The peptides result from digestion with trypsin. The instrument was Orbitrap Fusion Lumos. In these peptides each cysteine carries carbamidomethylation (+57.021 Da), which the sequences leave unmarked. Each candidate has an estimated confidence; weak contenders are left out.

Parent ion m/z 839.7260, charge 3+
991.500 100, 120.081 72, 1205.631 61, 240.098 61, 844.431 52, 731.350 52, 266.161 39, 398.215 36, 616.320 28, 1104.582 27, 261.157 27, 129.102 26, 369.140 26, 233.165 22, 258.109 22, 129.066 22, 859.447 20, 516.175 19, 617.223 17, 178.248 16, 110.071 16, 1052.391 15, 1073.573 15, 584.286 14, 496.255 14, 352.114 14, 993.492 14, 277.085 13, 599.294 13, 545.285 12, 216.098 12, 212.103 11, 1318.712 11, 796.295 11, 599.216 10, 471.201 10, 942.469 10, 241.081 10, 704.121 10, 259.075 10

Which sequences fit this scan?
EQEM(ox)TSQSDFITLFIDAFHKN (very high)

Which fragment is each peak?
y2 (261.16), y3 (398.22), y4 (545.29), y5 (616.32), y6 (731.35), y7 (844.43), y8 (991.50), y8^2 (496.26), y9 (1104.58), y10 (1205.63), y11 (1318.71), b2 (258.11), b9 (1052.39), y5-NH3 (599.29), b2-H2O (240.10), b2-NH3 (241.08), b3-H2O (369.14), b4-H2O (516.18), b5-H2O (617.22), SQ internal (216.10), EM(ox)-H2O internal (259.08), HK internal (266.16), EM(ox) internal (277.09), DAFH internal (471.20), Imm-H (110.07), Imm-F (120.08)

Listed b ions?
b2 and b9.